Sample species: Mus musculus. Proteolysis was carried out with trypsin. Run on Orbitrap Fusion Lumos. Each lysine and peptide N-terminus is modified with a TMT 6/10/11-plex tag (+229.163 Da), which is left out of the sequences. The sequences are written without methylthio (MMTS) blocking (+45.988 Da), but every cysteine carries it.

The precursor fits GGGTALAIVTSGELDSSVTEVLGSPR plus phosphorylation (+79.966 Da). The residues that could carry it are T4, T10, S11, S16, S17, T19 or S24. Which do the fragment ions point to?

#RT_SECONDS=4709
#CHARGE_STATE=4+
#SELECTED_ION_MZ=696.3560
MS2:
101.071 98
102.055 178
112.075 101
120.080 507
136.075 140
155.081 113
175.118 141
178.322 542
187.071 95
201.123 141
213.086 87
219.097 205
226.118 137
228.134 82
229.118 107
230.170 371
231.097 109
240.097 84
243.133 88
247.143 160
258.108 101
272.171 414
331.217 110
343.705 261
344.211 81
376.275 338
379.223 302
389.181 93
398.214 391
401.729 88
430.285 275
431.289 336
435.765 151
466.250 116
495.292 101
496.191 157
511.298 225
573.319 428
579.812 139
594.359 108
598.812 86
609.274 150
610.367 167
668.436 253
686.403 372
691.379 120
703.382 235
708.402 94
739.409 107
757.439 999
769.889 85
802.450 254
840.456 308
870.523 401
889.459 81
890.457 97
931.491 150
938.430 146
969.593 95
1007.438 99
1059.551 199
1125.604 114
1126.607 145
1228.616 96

Position of the modification: S24. Written out: GGGTALAIVTSGELDSSVTEVLGS[Phospho]PR. The modification must be on S24, not on T19, to fit y_4 at 496.191 and y_5 at 609.274. Looking at y_4 at 496.191, y_5 at 609.274 and y_8 at 938.430, the match is with S24, not with S17. y_4 at 496.191, y_5 at 609.274 and y_8 at 938.430 can be matched with the modification on S24, but not with it on S16.

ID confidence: 99%
Fragment ions: Imm-E 102.06, y_1 175.12, intact tag 230.17, y_2 272.17, b_2 344.21, y_4-H3PO4 398.21, y_4 496.19, y_5-H3PO4 511.30, b_5 573.32, y_5 609.27, y_6-H3PO4 610.37, b_6 686.40, y_7-H3PO4 739.41, b_7 757.44, y_8-H3PO4 840.46, b_8 870.52, y_8 938.43, b_9 969.59, y_12-H3PO4 1228.62